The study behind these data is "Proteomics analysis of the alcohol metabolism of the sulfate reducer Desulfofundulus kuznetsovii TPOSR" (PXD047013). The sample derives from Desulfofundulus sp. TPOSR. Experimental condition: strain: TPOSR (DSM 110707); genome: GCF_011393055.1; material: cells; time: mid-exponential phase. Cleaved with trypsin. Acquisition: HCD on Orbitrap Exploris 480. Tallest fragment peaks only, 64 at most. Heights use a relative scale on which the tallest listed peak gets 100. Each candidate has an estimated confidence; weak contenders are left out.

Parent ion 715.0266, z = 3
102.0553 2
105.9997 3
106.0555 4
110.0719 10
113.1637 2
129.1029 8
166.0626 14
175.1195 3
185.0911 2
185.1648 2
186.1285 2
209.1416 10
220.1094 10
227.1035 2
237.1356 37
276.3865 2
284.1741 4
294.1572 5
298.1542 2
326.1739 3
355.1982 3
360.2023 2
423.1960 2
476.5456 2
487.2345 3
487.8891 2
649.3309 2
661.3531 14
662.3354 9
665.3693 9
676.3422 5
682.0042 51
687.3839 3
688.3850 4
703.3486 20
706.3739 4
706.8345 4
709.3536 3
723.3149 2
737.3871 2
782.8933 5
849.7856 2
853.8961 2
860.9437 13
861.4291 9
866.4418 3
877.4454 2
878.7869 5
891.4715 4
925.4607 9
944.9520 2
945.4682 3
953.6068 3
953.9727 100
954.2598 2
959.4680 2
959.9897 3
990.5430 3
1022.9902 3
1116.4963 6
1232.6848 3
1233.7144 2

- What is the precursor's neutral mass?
  A neutral mass of 2142.058 Da follows from (m/z − 1.00728) × 3.

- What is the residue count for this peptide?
  Peptide length = 19 residues.

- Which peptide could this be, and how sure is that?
  VHGEGVQDIARDESNVVYR
Confidence: almost certain, 99%

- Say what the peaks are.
  E immonium = 102.06 | H immonium = 110.07 | y1 = 175.12 | a2 = 209.14 | b2 = 237.14 | b3 = 294.16 | b4 = 423.20 | y11 2+ = 661.35 | y18 3+ = 682.00 | precursor-NH3 3+ = 709.35 | y13 2+ = 782.89 | y15 2+ = 860.94 | y7 = 866.44 | y16 2+ = 925.46 | y17-NH3 2+ = 945.47 | y17 2+ = 953.97